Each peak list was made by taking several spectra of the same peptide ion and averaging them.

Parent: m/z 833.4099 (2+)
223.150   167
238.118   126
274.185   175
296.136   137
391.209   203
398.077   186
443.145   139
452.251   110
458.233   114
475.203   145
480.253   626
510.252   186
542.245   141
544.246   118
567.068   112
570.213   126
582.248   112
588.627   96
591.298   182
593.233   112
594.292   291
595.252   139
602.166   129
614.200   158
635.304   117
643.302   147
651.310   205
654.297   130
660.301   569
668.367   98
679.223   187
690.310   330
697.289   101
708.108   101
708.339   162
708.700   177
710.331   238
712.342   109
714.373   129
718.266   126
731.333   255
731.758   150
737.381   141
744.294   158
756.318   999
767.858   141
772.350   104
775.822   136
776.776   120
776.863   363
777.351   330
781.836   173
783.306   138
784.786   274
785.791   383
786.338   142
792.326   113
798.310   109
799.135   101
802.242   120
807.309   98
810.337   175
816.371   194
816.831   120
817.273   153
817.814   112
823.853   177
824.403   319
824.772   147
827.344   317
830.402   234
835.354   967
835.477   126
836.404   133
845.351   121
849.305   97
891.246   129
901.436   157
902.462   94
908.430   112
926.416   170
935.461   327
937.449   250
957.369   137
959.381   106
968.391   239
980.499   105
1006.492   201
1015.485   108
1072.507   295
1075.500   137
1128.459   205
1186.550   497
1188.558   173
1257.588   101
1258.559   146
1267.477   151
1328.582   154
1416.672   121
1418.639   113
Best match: LHSAAGGGGGAVAPC[Carbamidomethyl]EVR
Estimated probability: 0.99
Calculated monoisotopic mass: 1664.8053 Da; Share of listed intensity explained: 32%; Stretches of unproven order: H2-A4, P14-E16, V17-R18
Interpreted peaks: 274.185 -> y2, 660.301 -> y5, 731.333 -> y6, 830.402 -> y7, 901.436 -> y8, 1015.485 -> y10, 1072.507 -> y11, 1186.550 -> y13, 1257.588 -> y14, 776.863 -> y17 2+, 480.253 -> b5, 594.292 -> b7, 651.310 -> b8, 708.339 -> b9, 836.404 -> b11, 935.461 -> b12, 1006.492 -> b13, 767.858 -> y17-H2O 2+, 391.209 -> b4-H2O, 690.310 -> b9-H2O, 223.150 -> a2, 452.251 -> a5, 824.403 -> precursor-H2O 2+, 296.136 -> HSA internal

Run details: The sample was taken from Zea mays. The experiment used CID for fragmentation.